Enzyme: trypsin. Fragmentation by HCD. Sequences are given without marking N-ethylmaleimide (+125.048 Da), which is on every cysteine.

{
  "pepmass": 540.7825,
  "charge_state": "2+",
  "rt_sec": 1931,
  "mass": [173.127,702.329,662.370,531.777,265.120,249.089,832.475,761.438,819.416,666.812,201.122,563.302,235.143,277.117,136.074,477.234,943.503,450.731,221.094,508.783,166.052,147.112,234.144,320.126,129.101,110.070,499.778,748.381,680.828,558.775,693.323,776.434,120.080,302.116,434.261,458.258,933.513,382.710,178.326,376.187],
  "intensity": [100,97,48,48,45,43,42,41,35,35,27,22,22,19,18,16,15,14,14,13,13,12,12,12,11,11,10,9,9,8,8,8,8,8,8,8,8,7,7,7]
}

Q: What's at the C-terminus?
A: Lysine [K].

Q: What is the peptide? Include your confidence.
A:
#1 M[Oxidation]TAVVESISK - secure, 99%

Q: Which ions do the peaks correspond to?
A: 129.101: y1-H2O, 147.112: y1, 221.094: a2, 234.144: y2, 249.089: b2, 302.116: b3-H2O, 320.126: b3, 434.261: y4, 458.258: y9-H2O 2+, 508.783: p-CH4SO 2+, 531.777: p-H2O 2+, 563.302: y5, 662.370: y6, 761.438: y7, 832.475: y8, 933.513: y9

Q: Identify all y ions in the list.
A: y1, y2, y4, y5, y6, y7, y8 and y9.